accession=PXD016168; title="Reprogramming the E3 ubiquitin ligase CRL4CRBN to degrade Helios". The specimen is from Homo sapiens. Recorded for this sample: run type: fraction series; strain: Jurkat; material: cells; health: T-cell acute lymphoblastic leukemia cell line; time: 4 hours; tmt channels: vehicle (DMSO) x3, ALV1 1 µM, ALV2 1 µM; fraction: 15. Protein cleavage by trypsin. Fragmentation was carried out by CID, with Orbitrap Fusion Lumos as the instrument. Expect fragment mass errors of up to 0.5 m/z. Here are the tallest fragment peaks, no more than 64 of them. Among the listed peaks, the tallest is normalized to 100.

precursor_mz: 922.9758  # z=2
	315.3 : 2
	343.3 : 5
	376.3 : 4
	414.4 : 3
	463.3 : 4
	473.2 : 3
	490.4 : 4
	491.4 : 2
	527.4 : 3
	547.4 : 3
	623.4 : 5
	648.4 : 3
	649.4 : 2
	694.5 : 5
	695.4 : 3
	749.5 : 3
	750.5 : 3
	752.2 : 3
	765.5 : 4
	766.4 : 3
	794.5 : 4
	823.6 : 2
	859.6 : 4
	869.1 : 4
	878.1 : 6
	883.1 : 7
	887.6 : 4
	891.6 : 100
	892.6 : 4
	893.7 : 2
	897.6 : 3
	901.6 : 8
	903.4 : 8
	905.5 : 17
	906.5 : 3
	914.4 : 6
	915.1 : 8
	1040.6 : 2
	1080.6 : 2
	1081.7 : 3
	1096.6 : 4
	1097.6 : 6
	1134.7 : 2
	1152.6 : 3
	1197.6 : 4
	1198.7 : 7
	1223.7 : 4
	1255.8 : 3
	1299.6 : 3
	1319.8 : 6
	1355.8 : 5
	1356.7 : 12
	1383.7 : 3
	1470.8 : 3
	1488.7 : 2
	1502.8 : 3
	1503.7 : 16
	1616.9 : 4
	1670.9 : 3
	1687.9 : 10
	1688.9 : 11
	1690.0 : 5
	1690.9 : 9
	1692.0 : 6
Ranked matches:
#1 [TMT6plex]-LFGTTGNC[Carbamidomethyl]AAC[Carbamidomethyl]SK[TMT6plex], 99%
Calculated mass: 1843.9326 Da; Share of listed intensity explained: 15%; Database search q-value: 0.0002; Order not shown by the fragments: G6-C8, C11-S12
Fragment assignments: 315.3 a1+, 343.3 b1+, 376.3 y1+, 490.4 b2+, 547.4 b3+, 623.4 y3+, 648.4 b4+, 694.5 y4+, 749.5 b5+, 765.5 y5+, 1080.6 b8+, 1096.6 y8+, 1134.7 b9-NH3+, 1197.6 y9+, 1355.8 y11+, 1502.8 y12+